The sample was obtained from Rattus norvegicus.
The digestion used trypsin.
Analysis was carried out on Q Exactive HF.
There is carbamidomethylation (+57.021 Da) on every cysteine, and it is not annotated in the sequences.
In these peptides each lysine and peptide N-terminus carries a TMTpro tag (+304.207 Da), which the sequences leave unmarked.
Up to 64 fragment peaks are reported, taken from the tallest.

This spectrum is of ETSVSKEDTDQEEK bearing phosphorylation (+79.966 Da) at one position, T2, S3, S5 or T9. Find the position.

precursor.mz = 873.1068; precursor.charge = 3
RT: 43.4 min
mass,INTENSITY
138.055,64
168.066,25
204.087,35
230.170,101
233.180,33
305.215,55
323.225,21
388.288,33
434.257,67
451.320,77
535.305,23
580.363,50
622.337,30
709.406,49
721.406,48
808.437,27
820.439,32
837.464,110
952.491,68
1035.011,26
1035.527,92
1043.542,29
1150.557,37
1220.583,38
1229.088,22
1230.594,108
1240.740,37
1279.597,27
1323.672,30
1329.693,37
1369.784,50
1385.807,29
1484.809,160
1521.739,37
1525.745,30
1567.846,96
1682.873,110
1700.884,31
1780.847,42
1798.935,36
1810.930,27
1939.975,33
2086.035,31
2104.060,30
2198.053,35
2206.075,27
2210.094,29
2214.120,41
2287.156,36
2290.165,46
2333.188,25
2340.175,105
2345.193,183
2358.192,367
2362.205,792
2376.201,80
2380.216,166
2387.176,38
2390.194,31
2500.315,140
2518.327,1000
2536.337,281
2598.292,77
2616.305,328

Agreement with b6+ at 1240.740, b7+ at 1369.784 and b8+ at 1484.809 is found for T9 but not for S5. What is seen for b4+ at 721.406, b7+ at 1369.784 and b8+ at 1484.809 fits T9 and does not fit S3. The observation of b4+ at 721.406, b7+ at 1369.784 and b8+ at 1484.809 is consistent with T9 and inconsistent with T2. The modified residue is T9: ETSVSKEDT[Phospho]DQEEK.

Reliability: near certain, 99%
Labelled peaks: 451.320 -> y1+, 580.363 -> y2+, 709.406 -> y3+, 837.464 -> y4+, 952.491 -> y5+, 434.257 -> b1+, 535.305 -> b2+, 622.337 -> b3+, 721.406 -> b4+, 808.437 -> b5+, 1240.740 -> b6+, 1369.784 -> b7+, 1484.809 -> b8+, 1780.847 -> b10+, 820.439 -> y4-NH3+, 1035.527 -> y6-H3PO4+, 1150.557 -> y7-H3PO4+, 1279.597 -> y8-H3PO4+, 1798.935 -> y10-H3PO4+, 1043.542 -> y13-H3PO4++, 1567.846 -> b9-H3PO4+, 1682.873 -> b10-H3PO4+, 1810.930 -> b11-H3PO4+, 1939.975 -> b12-H3PO4+, 1035.011 -> b13-H3PO4++, 305.215 -> whole tag